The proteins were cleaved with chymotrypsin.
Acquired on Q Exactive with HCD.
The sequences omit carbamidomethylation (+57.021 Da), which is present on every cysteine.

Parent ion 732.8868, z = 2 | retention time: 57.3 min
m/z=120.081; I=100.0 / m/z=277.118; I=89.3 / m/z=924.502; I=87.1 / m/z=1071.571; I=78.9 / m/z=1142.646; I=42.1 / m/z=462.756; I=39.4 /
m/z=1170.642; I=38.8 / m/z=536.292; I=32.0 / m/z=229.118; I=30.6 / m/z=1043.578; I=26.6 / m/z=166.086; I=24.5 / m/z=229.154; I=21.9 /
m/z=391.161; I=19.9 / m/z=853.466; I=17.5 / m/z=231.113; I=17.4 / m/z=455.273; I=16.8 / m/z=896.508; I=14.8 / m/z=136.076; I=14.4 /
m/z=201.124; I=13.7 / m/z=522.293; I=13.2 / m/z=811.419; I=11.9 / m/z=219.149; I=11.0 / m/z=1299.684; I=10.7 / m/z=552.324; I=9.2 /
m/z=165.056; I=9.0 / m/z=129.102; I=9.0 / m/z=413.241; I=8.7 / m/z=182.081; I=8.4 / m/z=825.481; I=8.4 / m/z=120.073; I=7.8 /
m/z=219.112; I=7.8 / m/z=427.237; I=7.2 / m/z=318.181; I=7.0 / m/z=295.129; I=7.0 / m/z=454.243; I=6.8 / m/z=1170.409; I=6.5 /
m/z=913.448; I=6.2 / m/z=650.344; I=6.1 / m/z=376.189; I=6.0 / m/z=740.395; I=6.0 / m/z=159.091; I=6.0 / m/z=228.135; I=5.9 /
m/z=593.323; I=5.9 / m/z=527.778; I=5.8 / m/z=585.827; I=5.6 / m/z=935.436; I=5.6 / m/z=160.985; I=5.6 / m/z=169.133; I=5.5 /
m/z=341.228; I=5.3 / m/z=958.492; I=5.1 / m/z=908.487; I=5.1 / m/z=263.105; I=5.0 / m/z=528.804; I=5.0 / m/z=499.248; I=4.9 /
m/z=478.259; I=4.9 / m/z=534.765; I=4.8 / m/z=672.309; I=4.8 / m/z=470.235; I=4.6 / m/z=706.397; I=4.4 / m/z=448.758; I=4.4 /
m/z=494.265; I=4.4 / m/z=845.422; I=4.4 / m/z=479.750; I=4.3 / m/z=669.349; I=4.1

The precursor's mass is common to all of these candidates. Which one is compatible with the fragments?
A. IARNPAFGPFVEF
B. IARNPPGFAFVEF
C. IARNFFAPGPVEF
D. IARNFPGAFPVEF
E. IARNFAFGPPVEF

B - IARNPPGFAFVEF. Matches (b and y ions) = 14 for A, 17 for B, 10 for C, 10 for D and 10 for E.

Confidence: very high
Peaks accounted for: y1 = 166.09 | y2 = 295.13 | y8 = 913.45 | b3 = 341.23 | b4 = 455.27 | b5 = 552.32 | b7 = 706.40 | b8 = 853.47 | b8^2 = 427.24 | b9 = 924.50 | b9^2 = 462.76 | b10 = 1071.57 | b10^2 = 536.29 | b11 = 1170.64 | b11^2 = 585.83 | b12 = 1299.68 | b12^2 = 650.34 | y2-H2O = 277.12 | y3-H2O = 376.19 | b9-NH3^2 = 454.24 | b10-NH3^2 = 527.78 | a9 = 896.51 | a10 = 1043.58 | a11 = 1142.65 | VE-CO internal = 201.12 | FA internal = 219.11 | VE internal = 229.12 | AFV internal = 318.18 | immonium F = 120.08